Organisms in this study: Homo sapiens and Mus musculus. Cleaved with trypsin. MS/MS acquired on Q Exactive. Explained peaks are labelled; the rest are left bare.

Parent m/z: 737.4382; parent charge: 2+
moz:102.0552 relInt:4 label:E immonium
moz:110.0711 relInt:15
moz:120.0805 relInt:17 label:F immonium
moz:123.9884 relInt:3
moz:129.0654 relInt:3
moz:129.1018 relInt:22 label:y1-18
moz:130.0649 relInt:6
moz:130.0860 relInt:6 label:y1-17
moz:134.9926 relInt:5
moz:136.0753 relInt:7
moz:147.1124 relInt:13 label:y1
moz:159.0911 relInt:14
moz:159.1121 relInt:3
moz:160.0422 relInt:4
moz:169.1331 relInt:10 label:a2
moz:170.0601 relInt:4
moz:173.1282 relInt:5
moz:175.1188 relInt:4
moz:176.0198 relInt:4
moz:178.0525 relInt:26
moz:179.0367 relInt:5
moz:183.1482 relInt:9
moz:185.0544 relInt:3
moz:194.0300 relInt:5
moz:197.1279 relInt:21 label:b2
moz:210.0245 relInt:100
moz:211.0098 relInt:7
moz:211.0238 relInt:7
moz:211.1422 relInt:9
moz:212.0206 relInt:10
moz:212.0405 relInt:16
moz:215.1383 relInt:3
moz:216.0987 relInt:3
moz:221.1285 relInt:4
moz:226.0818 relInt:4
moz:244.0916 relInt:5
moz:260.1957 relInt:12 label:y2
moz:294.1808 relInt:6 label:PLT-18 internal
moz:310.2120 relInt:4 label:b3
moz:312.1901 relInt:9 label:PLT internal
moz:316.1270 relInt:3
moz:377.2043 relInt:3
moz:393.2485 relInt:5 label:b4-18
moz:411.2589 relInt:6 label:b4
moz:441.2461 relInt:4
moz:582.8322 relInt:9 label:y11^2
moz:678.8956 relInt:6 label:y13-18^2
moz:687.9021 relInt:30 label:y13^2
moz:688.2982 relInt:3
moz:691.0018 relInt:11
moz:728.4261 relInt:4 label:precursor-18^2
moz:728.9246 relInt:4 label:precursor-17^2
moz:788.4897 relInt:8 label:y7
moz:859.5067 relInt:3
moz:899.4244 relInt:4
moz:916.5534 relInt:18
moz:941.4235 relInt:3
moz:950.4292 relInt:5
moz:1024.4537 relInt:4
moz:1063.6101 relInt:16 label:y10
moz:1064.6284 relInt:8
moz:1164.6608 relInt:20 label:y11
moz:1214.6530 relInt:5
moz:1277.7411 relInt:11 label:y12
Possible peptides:
1. VPLTFGAGTKLELK - confident
Molecular formula: C69H116N16O19
Calculated monoisotopic mass: 1472.8603 Da
Error: +1.1 ppm
Share of listed intensity explained: 40%
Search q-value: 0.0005
Neutral mass: 1472.862 Da
Cleavage: one end was not made by the enzyme
Order not shown by the fragments: F5-A7, G8-E12